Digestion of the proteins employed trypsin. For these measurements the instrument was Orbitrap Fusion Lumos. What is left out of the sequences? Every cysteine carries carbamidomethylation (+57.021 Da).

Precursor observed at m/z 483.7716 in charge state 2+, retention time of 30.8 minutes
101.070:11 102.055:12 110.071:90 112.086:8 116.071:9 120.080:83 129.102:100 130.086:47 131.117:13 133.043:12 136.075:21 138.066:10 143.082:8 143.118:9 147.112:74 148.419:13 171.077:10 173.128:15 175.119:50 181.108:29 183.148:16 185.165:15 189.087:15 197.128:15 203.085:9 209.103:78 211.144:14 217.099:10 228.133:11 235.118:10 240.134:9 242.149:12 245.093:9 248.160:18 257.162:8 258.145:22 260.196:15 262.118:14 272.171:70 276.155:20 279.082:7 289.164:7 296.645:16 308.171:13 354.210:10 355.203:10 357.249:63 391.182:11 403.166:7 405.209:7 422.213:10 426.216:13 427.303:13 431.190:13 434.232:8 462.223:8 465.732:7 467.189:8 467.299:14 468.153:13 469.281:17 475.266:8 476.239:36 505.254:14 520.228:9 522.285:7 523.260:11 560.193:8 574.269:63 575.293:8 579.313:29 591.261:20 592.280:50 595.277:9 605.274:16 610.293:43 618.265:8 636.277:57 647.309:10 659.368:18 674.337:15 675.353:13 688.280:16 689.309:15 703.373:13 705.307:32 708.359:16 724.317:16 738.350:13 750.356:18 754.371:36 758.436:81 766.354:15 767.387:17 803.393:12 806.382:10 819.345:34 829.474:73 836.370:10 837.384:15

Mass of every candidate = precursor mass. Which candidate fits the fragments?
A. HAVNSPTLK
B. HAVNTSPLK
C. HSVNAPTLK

B, sequence HAVNTSPLK. A count of matched b and y ions gives 8 for A, 11 for B and 3 for C.

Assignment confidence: secure
Peak annotations:
110.071  immonium H
129.102  y1-18
130.086  y1-17
147.112  y1
181.108  a2
209.103  b2
260.196  y2
296.645  b6-18^2+
308.171  b3
357.249  y3
422.213  b4
505.254  b5-18
523.260  b5
592.280  b6-18
610.293  b6
659.368  y6
758.436  y7
829.474  y8